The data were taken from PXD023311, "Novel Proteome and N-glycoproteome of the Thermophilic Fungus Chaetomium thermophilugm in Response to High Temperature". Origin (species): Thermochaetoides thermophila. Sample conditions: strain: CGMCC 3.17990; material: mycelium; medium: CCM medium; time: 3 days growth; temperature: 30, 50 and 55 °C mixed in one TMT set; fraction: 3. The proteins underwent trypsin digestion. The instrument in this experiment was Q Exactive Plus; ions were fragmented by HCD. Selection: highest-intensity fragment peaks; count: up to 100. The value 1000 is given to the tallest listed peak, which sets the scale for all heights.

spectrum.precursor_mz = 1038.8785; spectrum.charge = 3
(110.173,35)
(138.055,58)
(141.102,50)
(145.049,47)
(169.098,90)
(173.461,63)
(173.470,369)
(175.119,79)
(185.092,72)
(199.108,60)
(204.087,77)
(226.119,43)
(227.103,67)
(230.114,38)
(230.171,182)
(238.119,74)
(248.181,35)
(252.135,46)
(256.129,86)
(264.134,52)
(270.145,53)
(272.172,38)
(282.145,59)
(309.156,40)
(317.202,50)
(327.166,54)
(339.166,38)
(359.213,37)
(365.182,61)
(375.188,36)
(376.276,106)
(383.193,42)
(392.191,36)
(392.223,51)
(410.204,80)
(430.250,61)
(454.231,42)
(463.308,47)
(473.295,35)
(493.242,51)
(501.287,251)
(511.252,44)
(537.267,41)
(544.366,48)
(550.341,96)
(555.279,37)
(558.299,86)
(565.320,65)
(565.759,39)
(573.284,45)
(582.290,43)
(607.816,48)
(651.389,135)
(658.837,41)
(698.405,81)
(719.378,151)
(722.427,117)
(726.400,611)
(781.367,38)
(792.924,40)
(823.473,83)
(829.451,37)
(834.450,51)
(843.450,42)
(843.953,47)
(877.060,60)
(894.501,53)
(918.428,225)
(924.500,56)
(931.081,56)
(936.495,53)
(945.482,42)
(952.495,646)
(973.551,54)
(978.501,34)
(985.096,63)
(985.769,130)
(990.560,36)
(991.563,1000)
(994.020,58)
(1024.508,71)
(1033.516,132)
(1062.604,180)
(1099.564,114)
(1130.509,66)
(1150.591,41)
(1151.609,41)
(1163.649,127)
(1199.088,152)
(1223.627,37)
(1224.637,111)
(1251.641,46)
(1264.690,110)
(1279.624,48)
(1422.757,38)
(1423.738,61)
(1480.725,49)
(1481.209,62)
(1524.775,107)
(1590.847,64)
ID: [TMT6plex]-EAAPQPEPTTTATPASATTAPATATSSK[TMT6plex] - 0.99
Monoisotopic mass: 3113.6134 Da; Mass error: +0.1 ppm; Matched intensity: 56%; Bond coverage: 20 of 27; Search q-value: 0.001; Taxon: Chaetomium thermophilum; Neutral mass: 3113.614 Da; Order not fixed by the main ion series: P4-Q5, P6-E7, P8-T9, T11-A12, P14-A15, S16-A17, P21-A22
Marked peaks: internal AP-CO (141.102); internal AP (169.098); internal PT (199.108); internal PQ (226.119); internal PE (227.103); internal ASA (230.114); cleaved tag (230.171); internal PAS-H2O (238.119); internal ATP-H2O (252.135); internal PAS (256.129); internal ATP (270.145); internal PASA (327.166); b1 (359.213); internal TTTA (375.188); y1 (376.276); b2 (430.250); y2 (463.308); a3 (473.295); b3 (501.287); y3 (550.341); internal PTTTAT (573.284); y4 (651.389); a5 (698.405); y5 (722.427); b5 (726.400); y6 (823.473); a7 (924.500); b7 (952.495); y8-H2O (973.551); y8 (991.563); y9 (1062.604); b9 (1150.591); y10 (1163.649); b10 (1251.641); y11 (1264.690); y13 (1422.757); b12 (1423.738); b13 (1524.775); y15 (1590.847)